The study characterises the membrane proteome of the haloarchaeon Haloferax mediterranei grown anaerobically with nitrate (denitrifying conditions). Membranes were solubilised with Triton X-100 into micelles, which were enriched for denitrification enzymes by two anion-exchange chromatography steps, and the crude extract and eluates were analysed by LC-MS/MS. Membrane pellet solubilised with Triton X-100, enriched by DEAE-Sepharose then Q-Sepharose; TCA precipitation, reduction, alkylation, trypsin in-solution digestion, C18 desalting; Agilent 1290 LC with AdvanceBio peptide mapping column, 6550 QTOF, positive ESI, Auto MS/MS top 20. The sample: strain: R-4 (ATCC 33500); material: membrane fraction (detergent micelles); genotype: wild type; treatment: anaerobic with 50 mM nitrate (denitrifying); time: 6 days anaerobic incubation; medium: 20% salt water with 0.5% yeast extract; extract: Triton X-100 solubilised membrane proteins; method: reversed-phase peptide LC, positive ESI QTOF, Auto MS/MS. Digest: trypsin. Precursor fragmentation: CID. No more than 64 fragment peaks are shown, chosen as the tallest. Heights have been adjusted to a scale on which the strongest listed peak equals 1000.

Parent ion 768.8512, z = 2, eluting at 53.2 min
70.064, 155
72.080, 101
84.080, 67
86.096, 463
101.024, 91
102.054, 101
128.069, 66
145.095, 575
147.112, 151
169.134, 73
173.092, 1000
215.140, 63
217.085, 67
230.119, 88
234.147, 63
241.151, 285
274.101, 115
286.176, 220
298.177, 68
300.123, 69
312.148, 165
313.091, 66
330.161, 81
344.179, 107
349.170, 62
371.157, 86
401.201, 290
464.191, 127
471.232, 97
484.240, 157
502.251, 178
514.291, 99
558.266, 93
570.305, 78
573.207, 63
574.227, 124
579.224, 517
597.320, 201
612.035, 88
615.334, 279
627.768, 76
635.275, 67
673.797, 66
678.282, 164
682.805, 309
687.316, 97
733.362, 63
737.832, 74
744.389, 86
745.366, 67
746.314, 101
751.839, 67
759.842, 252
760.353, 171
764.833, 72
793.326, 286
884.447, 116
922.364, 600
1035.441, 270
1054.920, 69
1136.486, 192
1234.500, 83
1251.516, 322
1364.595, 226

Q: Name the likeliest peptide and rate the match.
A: TALDTLEDVDDDSK (almost certain, 99%)

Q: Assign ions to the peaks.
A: y(1) +K (147.11); y(2) +S (234.15); y(3) +D (349.17); y(4) +D (464.19); y(5) +D (579.22); y(6) +V (678.28); y(7) +D (793.33); y(8) +E (922.36); y(9) +L (1035.44); y(10) +T (1136.49); y(11) +D (1251.52); y(12) +L (1364.60); y(12)²⁺ (682.81); b(2) +TA (173.09); b(3) +L (286.18); b(4) +D (401.20); b(5) +T (502.25); b(6) +L (615.33); b(7) +E (744.39); y(11)-NH3 (1234.50); y(12)-H2O²⁺ (673.80); b(5)-H2O (484.24); b(6)-H2O (597.32); a(2) (145.10); precursor-H2O²⁺ (759.84); TL internal (215.14); TLE internal (344.18); Imm-V (72.08); Imm-K-NH3 (84.08); Imm-L/I (86.10); Imm-E (102.05)

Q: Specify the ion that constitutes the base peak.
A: m/z 173.092 corresponds to b(2), i.e. the first 2 residues (TA), charge 1+.

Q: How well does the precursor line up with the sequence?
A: Error +2.6 ppm vs. calculated m/z 768.8492.

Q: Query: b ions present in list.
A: b2, b3, b4, b5, b6 and b7.

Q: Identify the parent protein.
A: Prefoldin subunit beta (pfdB, I3R287), residues 42 to 55.